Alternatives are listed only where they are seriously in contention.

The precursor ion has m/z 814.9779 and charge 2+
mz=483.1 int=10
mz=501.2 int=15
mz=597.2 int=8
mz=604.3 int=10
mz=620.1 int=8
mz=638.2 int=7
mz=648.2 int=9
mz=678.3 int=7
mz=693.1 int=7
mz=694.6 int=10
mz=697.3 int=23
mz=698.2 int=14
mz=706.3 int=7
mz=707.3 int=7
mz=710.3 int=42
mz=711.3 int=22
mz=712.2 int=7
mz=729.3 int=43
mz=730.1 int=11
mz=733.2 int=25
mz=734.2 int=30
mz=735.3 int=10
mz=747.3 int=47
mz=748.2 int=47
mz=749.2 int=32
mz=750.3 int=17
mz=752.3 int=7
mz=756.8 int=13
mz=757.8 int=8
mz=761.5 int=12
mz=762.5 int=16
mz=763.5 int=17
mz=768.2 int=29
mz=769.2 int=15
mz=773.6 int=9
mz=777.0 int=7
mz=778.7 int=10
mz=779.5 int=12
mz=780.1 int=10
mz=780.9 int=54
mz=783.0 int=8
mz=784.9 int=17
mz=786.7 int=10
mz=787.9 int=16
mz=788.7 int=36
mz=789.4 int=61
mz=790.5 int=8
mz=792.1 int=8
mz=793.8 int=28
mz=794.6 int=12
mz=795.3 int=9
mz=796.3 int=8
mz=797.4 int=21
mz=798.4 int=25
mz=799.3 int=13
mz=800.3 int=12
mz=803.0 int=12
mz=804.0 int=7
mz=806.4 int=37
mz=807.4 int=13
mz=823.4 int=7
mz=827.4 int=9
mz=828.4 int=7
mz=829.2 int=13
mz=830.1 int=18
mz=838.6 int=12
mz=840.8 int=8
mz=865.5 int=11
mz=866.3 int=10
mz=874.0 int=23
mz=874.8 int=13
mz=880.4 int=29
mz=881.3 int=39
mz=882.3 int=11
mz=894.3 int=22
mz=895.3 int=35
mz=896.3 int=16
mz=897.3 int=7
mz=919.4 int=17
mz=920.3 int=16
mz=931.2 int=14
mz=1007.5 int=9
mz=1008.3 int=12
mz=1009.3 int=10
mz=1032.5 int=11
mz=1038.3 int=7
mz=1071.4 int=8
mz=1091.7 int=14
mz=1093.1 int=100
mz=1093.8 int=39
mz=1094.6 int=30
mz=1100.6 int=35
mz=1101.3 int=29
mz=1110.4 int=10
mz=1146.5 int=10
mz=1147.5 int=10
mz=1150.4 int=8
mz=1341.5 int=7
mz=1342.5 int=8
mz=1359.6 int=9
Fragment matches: y(4) (501.2); y(5) +F (648.2); y(8) +IGT (919.4); y(9) +L (1032.5); y(10) +N (1146.5); y(12) +NV (1359.6); b(4) (483.1); b(5) +N (597.2); b(6) +L (710.3); b(7) +I (823.4); b(8) +G (880.4); y(12)-NH3 (1342.5); b(6)-NH3 (693.1); b(6)+i (711.3)
Proposed sequence: [+57.0215]-VINVNLIGTFNVIR (confidence 70%)

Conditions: The protein sample was treated with trypsin for digestion. Ions fragmented via CID. Fragment masses are of low resolution, good to about 0.5 m/z.